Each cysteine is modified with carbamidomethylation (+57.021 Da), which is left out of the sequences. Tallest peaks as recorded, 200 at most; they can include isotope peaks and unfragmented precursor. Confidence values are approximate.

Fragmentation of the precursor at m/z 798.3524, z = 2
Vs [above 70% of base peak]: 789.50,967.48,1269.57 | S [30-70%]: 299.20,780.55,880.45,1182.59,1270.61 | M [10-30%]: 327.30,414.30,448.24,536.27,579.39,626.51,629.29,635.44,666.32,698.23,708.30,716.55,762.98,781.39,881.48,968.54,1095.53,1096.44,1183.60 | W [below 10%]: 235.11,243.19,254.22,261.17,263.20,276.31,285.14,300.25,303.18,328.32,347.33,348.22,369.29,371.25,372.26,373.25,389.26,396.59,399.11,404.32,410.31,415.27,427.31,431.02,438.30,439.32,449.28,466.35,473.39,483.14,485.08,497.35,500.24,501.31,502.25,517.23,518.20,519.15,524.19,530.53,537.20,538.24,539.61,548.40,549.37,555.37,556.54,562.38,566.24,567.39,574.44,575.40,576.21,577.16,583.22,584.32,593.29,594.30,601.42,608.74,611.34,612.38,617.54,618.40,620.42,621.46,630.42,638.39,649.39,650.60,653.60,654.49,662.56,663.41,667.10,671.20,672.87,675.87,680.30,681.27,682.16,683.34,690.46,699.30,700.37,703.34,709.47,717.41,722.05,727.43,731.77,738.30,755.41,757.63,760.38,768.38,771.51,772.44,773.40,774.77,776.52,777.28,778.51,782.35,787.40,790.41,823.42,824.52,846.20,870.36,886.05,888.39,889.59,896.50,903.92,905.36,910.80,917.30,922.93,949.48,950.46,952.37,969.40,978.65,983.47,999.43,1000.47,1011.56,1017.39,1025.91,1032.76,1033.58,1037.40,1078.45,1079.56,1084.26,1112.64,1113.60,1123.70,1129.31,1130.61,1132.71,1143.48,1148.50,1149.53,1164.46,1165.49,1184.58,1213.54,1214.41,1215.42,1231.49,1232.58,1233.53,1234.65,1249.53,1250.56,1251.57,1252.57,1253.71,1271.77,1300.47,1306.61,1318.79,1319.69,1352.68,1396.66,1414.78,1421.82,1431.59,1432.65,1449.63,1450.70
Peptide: YYSSQSGDEMTSLK
Reliability: 0.90
Next best: n/a
Modified residues: none; Elemental formula: C67H102N16O27S; Theoretical neutral mass: 1594.6821 Da; Mass error: +5.1 ppm; Explained intensity: 64%; Bonds covered: 11 of 13; Measured neutral mass: 1594.690 Da; Order not fixed by the main ion series: S12-L13
Fragment annotation:
a2 299.20
b2 327.30
y3 347.33
b3 414.30
b3 isotope 415.27
y4 448.24
y4 isotope 449.28
b4-H2O 483.14
b4 501.31
b4 isotope 502.25
y5-NH3 562.38
y5 579.39
b5-H2O 611.34
y12-H2O(2+) 626.51
b5 629.29
b5 isotope 630.42
y12(2+) 635.44
y6-H2O 690.46
b6-H2O 698.23
y6 708.30
y6 isotope 709.47
b7-H2O 755.41
precursor-H2O(2+) 789.50
y7 823.42
y7 isotope 824.52
b8-H2O 870.36
y8 880.45
y8 isotope 881.48
b8 888.39
y9-H2O 949.48
y9 967.48
y9 isotope 968.54
b9-NH3 1000.47
b9 1017.39
y10-NH3 1078.45
y10-NH3 isotope 1079.56
y10 1095.53
y10 isotope 1096.44
b10 1148.50
b10 isotope 1149.53
y11 1182.59
y11 isotope 1183.60
b11-H2O 1231.49
b11-NH3 1232.58
b11-NH3 isotope 1233.53
b11 1249.53
b11 isotope 1250.56
y12-H2O 1251.57
y12-NH3 1252.57
y12-NH3 isotope 1253.71
y12 1269.57
y12 isotope 1270.61
b13-H2O 1431.59
b13 1449.63
b13 isotope 1450.70

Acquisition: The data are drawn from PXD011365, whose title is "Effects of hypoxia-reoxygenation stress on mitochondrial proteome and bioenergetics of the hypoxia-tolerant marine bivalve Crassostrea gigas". This one is from Magallana gigas. Sample details: material: gill mitochondria; extract: phosphoprotein-enriched mitochondrial proteins. The digest was prepared with trypsin. The fragment scans are low resolution (about ±0.5 m/z).